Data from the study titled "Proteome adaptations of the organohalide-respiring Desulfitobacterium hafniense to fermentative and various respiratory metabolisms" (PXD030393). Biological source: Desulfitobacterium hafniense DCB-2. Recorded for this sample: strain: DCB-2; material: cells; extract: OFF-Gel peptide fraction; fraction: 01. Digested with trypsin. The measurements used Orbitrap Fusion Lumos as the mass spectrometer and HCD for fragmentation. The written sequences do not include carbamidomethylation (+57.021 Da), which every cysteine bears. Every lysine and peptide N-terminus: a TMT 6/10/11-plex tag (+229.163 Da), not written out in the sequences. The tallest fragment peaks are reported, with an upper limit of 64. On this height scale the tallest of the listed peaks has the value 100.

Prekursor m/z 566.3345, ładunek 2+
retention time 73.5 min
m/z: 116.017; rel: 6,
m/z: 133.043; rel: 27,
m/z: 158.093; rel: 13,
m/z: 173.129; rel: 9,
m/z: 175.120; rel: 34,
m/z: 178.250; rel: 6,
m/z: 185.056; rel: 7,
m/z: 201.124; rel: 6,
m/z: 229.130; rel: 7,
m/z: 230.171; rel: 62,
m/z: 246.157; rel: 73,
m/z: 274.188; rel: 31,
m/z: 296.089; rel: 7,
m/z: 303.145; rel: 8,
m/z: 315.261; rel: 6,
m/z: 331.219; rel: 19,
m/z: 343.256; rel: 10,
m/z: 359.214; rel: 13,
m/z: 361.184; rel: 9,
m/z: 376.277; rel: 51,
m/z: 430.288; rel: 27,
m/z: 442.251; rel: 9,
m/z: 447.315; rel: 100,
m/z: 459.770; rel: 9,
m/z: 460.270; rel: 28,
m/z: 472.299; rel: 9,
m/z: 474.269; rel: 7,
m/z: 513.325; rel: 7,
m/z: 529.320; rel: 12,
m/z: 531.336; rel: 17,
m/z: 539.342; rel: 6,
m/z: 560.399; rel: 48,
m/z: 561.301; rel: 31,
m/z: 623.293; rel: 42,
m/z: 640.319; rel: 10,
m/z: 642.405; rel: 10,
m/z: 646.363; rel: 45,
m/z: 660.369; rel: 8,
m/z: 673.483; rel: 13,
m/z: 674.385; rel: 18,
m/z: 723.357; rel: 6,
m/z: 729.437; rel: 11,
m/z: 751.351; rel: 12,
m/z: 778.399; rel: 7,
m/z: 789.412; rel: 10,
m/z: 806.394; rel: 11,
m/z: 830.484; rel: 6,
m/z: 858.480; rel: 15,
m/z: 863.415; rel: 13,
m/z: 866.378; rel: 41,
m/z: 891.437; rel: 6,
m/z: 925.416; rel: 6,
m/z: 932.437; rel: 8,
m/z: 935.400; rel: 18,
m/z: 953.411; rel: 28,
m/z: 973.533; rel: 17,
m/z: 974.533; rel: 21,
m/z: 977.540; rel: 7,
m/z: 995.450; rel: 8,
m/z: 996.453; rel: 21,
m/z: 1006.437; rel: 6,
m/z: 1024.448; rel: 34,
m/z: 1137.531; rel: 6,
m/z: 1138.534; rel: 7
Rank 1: IEGISEVR (fairly high, 90%)
Elemental formula: C46[13C]4H87N12[15N]O16; Calculated monoisotopic mass: 1130.6498 Da; Share of listed intensity explained: 20%; Cleavages seen: 7 of 7; Organism: Desulfitobacterium hafniense; Measured neutral mass: 1130.654 Da
Peak identities:
m/z 230.17: whole tag
m/z 175.12: y1
m/z 274.19: y2
m/z 858.48: b6
m/z 158.09: y1-NH3
m/z 529.32: b3
m/z 729.44: b5
m/z 789.41: y7
m/z 642.41: b4
m/z 343.26: b1
m/z 472.30: b2
m/z 660.37: y6
m/z 315.26: a1
m/z 830.48: a6